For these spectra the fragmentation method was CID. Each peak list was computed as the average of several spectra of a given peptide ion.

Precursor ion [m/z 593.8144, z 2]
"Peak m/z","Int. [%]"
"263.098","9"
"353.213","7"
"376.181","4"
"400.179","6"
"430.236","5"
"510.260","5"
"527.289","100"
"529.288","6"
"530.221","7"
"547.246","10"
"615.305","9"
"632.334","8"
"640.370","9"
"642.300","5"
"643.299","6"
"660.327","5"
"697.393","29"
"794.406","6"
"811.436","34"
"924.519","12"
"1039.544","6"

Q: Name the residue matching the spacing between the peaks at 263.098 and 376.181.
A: The gap comes to 113.083. The residue that fits is leucine or isoleucine (L/I), residue mass 113.084.

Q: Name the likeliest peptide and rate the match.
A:
  FDLNGIPSAPR: firm

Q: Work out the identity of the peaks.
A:
527.289 y5
811.436 y8
697.393 y7
924.519 y9
547.246 b5
640.370 y6
263.098 b2
632.334 a6
530.221 b5-NH3
1039.544 y10
643.299 b6-NH3
400.179 int. DLNG
794.406 y8-NH3
430.236 y4
510.260 y5-NH3
660.327 b6
376.181 b3

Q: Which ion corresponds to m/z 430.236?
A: For m/z 430.236, the assignment is y4: the last 4 residues (SAPR), charge 1+.

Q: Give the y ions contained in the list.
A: y4, y5, y6, y7, y8, y9 and y10.